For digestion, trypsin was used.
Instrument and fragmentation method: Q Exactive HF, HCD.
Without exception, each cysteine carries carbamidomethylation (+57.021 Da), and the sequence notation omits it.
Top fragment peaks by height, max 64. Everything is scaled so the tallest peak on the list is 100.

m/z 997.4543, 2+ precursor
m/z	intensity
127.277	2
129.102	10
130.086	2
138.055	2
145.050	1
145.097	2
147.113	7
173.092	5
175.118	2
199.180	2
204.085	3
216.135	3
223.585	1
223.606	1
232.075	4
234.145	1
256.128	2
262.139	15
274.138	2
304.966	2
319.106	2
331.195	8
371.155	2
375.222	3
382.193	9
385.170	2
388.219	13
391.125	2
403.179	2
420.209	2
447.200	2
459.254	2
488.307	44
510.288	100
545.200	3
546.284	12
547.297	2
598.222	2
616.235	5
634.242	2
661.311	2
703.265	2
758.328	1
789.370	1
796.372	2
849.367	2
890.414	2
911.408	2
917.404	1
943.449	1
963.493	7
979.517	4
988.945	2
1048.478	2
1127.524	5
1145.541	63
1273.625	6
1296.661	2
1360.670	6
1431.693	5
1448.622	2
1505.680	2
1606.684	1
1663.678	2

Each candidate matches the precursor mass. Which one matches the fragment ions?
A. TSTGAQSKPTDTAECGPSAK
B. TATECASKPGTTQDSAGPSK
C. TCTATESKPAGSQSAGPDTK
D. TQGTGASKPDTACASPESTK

(B)
Matched b and y fragment ions: 2 for A, 23 for B, 2 for C and 2 for D.

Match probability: 99%
Ions assigned: 1145.541 y_12+, 388.219 y_4+, 546.284 y_6+, 129.102 y_1-H2O+, 331.195 y_3+, 147.113 y_1+, 1360.670 y_14+, 1273.625 y_13+, 173.092 b_2+, 1127.524 y_12-H2O+, 1431.693 y_15+, 616.235 b_6-H2O+, 232.075 internal CA, 545.200 b_5-H2O+, 216.135 y_2-H2O+, 447.200 internal CASK, 703.265 b_7-H2O+, 130.086 y_1-NH3+, 274.138 b_3+, 385.170 b_4-H2O+, 661.311 y_7+, 403.179 b_4+, 459.254 y_5+, 796.372 y_16++, 911.408 y_18++, 391.125 internal TEC, 849.367 b_8+, 319.106 internal CAS, 890.414 y_9+, 988.945 parent-NH3++, 145.097 a_2+, 634.242 b_6+, 256.128 b_3-H2O+, 1048.478 y_11+, 1448.622 b_14+, 789.370 y_8+, 1606.684 b_16+, 234.145 y_2+